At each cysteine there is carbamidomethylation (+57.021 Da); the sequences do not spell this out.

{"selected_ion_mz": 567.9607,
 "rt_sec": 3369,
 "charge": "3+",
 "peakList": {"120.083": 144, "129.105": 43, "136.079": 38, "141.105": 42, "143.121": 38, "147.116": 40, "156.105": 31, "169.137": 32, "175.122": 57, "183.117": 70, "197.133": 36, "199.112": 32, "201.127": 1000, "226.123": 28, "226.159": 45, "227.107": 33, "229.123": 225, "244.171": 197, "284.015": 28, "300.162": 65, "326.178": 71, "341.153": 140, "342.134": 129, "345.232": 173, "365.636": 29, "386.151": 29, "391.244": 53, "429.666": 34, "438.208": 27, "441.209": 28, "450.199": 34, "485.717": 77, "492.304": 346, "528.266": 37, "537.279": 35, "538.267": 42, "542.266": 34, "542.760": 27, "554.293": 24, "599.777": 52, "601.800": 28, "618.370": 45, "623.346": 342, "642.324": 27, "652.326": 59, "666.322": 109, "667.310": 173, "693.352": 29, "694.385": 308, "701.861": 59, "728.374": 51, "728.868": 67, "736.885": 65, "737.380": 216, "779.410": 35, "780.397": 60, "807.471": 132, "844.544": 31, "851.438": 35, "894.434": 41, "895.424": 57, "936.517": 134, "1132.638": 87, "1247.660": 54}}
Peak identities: 201.127 a2, 492.304 y4, 623.346 y5, 694.385 y6, 229.123 b2, 345.232 y3, 120.083 imm F, 936.517 y8, 807.471 y7, 666.322 b6, 1132.638 y10, 326.178 b3, 736.885 y13 2+, 175.122 y1, 1247.660 y11, 728.374 y13-NH3 2+, 894.434 b8
Sequence: DLPQDPVELAMFGLR isolated at M+1
Confidence: 90%
Modified residues: none
Molecular formula: C76H121N19O23S
Matched intensity: 57%
Backbone bonds with an ion: 12 of 14
Organism: Homo sapiens

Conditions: Organism: Homo sapiens. Cleaved with trypsin. Fragmentation used: HCD.